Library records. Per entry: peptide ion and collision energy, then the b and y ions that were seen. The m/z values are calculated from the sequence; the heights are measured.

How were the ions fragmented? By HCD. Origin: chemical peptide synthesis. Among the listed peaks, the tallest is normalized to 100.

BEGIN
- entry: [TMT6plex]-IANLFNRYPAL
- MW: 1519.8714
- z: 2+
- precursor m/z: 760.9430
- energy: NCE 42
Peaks
203.139	12 y2+
300.192	46 y3+
343.254	82 b1+
414.291	39 b2+
463.255	12 y4+
528.334	100 b3+
529.819	47 b7++
611.351	4 b8++
619.356	12 y5+
641.418	91 b4+
695.396	3 b10++
733.399	9 y6+
788.487	33 b5+
880.468	14 y7+
902.530	26 b6+
993.552	7 y8+
1107.595	12 y9+
1178.632	37 y10+
END

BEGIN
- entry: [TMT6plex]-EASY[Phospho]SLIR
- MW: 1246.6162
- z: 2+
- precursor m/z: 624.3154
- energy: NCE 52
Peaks
175.119	100 y1+
288.203	15 y2+
359.213	48 b1+
401.287	4 y3+
430.250	39 b2+
488.319	5 y4+
517.282	48 b3+
760.312	8 b4+
818.381	2 y6+
847.344	5 b5+
889.418	2 y7+
END

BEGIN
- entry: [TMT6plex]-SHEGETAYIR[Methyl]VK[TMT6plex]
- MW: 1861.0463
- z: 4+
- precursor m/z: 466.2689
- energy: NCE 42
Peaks
227.634	51 b2++
292.156	26 b3++
317.202	70 b1+
320.666	44 b4++
376.276	53 y1+
379.776	9 y4++
385.188	12 b5++
408.250	7 y8+++
435.711	3 b6++
454.261	100 b2+
461.308	24 y5++
475.344	39 y2+
496.826	34 y6++
547.350	36 y7++
583.304	10 b3+
611.871	9 y8++
640.382	29 y9++
704.904	5 y10++
END

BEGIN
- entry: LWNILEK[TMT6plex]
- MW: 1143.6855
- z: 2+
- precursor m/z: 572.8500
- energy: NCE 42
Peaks
300.171	78 b2+
376.276	90 y1+
414.214	39 b3+
505.318	86 y2+
527.298	7 b4+
618.402	100 y3+
731.486	21 y4+
845.529	26 y5+
END

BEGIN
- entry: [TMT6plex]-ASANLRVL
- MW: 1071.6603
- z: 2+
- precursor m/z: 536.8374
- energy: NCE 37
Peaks
132.102	4 y1+
231.170	15 y2+
301.207	17 b1+
387.271	6 y3+
388.239	14 b2+
421.756	100 b6++
459.276	23 b3+
471.290	9 b7++
500.355	5 y4+
573.319	70 b4+
614.398	2 y5+
686.403	24 b5+
772.468	22 y7+
END

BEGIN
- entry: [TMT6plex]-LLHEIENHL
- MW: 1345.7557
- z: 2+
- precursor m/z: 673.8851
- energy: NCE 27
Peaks
269.161	36 y2+
343.254	8 b1+
383.204	21 y3+
418.266	3 b5++
456.338	7 b2+
482.787	3 b6++
512.246	10 y4+
539.808	21 b7++
593.397	6 b3+
608.338	100 b8++
625.330	7 y5+
722.440	15 b4+
754.373	5 y6+
835.524	11 b5+
891.432	5 y7+
964.567	22 b6+
1004.516	4 y8+
1078.609	32 b7+
END

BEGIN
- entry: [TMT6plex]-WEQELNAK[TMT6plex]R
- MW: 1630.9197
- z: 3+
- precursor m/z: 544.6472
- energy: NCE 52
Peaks
175.119	100 y1+
266.692	1 y2++
302.211	3 y3++
415.774	5 y5++
416.250	57 b1+
532.377	2 y2+
545.292	91 b2+
603.414	2 y3+
673.351	40 b3+
802.393	24 b4+
830.541	3 y5+
915.477	6 b5+
959.584	2 y6+
1029.520	3 b6+
1087.642	1 y7+
1100.557	1 b7+
1216.685	1 y8+
END

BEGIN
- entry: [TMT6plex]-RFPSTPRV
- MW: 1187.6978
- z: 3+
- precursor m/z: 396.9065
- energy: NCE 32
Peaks
118.086	11 y1+
186.124	8 y3++
193.639	100 b1++
236.648	2 y4++
267.173	24 b2++
274.187	3 y2+
315.700	5 b3++
328.690	20 y6++
359.216	28 b4++
371.240	91 y3+
386.271	16 b1+
402.224	3 y7++
409.740	86 b5++
458.266	8 b6++
472.288	36 y4+
559.320	64 y5+
656.373	53 y6+
803.441	9 y7+
818.472	2 b5+
END

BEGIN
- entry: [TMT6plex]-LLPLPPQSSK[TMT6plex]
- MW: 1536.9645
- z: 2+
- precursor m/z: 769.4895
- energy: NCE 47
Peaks
343.254	100 b1+
376.276	20 y1+
388.229	3 y5++
436.756	4 y6++
456.338	42 b2+
463.308	11 y2+
550.340	17 y3+
553.391	6 b3+
666.475	3 b4+
678.398	6 y4+
775.451	19 y5+
872.504	15 y6+
END